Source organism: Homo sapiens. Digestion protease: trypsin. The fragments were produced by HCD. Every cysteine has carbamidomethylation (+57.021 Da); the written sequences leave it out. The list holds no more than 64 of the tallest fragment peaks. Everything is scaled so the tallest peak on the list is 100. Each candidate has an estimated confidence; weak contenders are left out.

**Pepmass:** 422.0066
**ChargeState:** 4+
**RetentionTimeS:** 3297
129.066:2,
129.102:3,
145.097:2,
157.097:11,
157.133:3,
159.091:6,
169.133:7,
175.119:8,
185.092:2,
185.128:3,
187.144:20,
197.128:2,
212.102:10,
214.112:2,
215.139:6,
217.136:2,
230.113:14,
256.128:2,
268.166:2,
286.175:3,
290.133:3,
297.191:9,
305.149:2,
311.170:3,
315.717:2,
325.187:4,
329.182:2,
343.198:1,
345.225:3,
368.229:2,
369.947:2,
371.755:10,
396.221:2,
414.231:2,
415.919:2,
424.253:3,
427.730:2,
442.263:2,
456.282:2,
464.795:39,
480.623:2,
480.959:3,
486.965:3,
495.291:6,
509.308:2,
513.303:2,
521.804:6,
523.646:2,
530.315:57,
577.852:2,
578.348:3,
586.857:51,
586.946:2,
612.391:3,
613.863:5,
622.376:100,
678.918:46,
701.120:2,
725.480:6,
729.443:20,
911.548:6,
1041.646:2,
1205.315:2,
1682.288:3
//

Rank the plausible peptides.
{"VGATLALMWLKRGLR": 0.99}

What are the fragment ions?
175.119 [y1], 345.225 [y3], 371.755 [y6++], 464.795 [y7++], 530.315 [y8++], 586.857 [y9++], 622.376 [y10++], 678.918 [y11++], 729.443 [y12++], 157.097 [b2], 329.182 [b4], 442.263 [b5], 513.303 [b6], 612.391 [y5-NH3], 725.480 [y6-NH3], 456.282 [y7-NH3++], 521.804 [y8-NH3++], 578.348 [y9-NH3++], 613.863 [y10-NH3++], 311.170 [b4-H2O], 424.253 [b5-H2O], 495.291 [b6-H2O], 129.102 [a2], 129.066 [GA internal], 157.133 [LA-CO internal], 185.128 [LA internal], 187.144 [TL-CO internal], 197.128 [TL-H2O internal], 212.102 [GAT-H2O internal], 215.139 [TL internal], 230.113 [GAT internal], 268.166 [ATL-H2O internal], 286.175 [ATL internal], 343.198 [GATL internal], 159.091 [Imm-W]

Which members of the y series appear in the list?
y1, y3, y6, y7, y8, y9, y10, y11 and y12.

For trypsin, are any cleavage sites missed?
2, after K11 and R12.

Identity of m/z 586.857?
m/z 586.857 is due to y9++, that is, the last 9 residues (LMWLKRGLR), charge 2+.

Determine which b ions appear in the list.
b2, b4, b5 and b6.